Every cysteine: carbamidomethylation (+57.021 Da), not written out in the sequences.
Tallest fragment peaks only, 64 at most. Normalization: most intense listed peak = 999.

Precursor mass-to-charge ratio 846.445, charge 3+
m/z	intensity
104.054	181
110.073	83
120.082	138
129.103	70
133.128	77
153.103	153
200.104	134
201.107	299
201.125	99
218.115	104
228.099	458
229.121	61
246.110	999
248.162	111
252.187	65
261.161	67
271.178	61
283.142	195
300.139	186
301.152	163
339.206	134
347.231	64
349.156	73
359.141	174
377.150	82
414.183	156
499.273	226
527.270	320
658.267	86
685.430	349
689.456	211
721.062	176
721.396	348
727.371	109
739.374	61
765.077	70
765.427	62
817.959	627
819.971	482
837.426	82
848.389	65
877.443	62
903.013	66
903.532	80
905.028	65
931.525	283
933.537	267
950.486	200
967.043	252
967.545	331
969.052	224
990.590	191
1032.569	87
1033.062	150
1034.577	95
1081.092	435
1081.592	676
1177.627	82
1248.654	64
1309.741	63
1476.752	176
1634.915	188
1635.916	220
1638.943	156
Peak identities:
* 246.110 = b3
* 1081.592 = y21++ M+1
* 817.959 = y15++
* 228.099 = b3-H2O
* 1081.092 = y21++
* 685.430 = y6
* 967.545 = y19++ M+1
* 527.270 = internal PMAGGI
* 931.525 = y18++
* 967.043 = y19++
* 1635.916 = y15 M+1
* 1634.915 = y15
* 300.139 = internal PMA
* 104.054 = immonium M
* 359.141 = b4-H2O
* 414.183 = internal PMAGG
* 1033.062 = y20++ M+1
* 120.082 = immonium F
* 339.206 = internal PLQ
* 248.162 = y2
* 218.115 = a3
* 1032.569 = y20++
* 658.267 = b7-H2O
* 110.073 = immonium H
* 377.150 = b4
* 349.156 = a4
* 129.103 = y1-H2O
* 903.013 = y17++
* 347.231 = y3
Peptide candidates: {"SGTMPMAGGIPGGVHNQFIPLQVTK": 0.90}
Mods: none
Formula: C112H181N31O32S2
Calculated mass: 2536.2930 Da
Intensity explained: 59%
Species: Homo sapiens
Neutral mass: 2536.313 Da

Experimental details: Sample: Homo sapiens. These are HCD spectra.